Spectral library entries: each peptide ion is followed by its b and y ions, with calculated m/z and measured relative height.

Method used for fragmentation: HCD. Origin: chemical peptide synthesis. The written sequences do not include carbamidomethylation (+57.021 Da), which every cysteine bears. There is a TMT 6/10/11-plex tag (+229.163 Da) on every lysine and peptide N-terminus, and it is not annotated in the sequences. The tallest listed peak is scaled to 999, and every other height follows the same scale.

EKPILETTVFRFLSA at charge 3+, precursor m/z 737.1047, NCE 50
- 177.09 200 y2
- 358.74 509 b2^2+
- 359.21 999 b1
- 407.27 310 b3^2+
- 463.81 699 b4^2+
- 520.35 579 b5^2+
- 584.87 719 b6^2+
- 593.34 120 y5
- 635.39 330 b7^2+
- 685.92 110 b8^2+
- 716.47 210 b2
- 740.41 130 y6
- 813.52 50 b3
- 839.48 110 y7
- 940.53 100 y8
- 1039.69 50 b5
- 1041.57 170 y9
- 1168.73 80 b6
- 1170.62 100 y10
- 1283.70 100 y11
- 1396.78 30 y12
- 1493.84 80 y13

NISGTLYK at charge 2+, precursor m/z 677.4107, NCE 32
- 344.21 999 b1
- 376.28 739 y1
- 457.30 519 b2
- 539.34 410 y2
- 544.33 300 b3
- 601.35 150 b4
- 652.42 220 y3
- 702.40 360 b5
- 753.47 110 y4
- 810.49 380 y5
- 815.48 380 b6
- 897.52 889 y6
- 978.55 310 b7
- 1010.61 440 y7

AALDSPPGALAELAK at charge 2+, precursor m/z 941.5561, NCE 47
- 301.21 999 b1
- 372.24 909 b2
- 376.28 340 y1
- 447.31 230 y2
- 485.33 230 b3
- 560.40 120 y3
- 600.36 769 b4
- 687.39 160 b5
- 689.44 50 y4
- 760.48 60 y5
- 784.44 30 b6
- 873.56 20 y6
- 938.51 20 b8
- 1001.62 20 y8
- 1009.55 20 b9
- 1098.67 20 y9
- 1195.72 10 y10

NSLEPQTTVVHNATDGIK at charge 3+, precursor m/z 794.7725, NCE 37
- 344.21 50 b1
- 376.28 270 y1
- 431.25 80 b2
- 489.36 40 y2
- 542.80 180 y8^2+
- 544.33 130 b3
- 546.38 470 y3
- 592.34 30 y9^2+
- 661.41 120 y4
- 673.37 999 b4
- 718.39 50 b11^2+
- 762.46 220 y5
- 770.42 30 b5
- 775.41 70 b12^2+
- 810.93 30 b13^2+
- 833.49 210 y6
- 855.47 30 y14^2+
- 898.48 100 b6
- 918.97 10 b15^2+
- 947.54 250 y7
- 999.53 40 b7
- 1084.59 140 y8
- 1100.58 80 b8
- 1183.66 50 y9
- 1199.65 100 b9
- 1298.72 90 b10

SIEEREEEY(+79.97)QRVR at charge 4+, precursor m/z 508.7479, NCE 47
- 175.12 999 y1
- 274.19 460 y2
- 279.68 80 y4^2+
- 317.20 939 b1
- 401.19 140 y5^2+
- 422.74 170 b5^2+
- 430.29 709 b2
- 448.87 50 y9^3+
- 465.71 100 y6^2+
- 487.26 110 b6^2+
- 491.89 60 y10^3+
- 530.23 60 y7^2+
- 551.78 250 b7^2+
- 558.35 40 y4
- 559.33 539 b3
- 586.93 30 b11^3+
- 594.76 70 y8^2+
- 616.30 280 b8^2+
- 688.37 110 b4
- 737.82 40 b9^2+
- 801.38 60 y5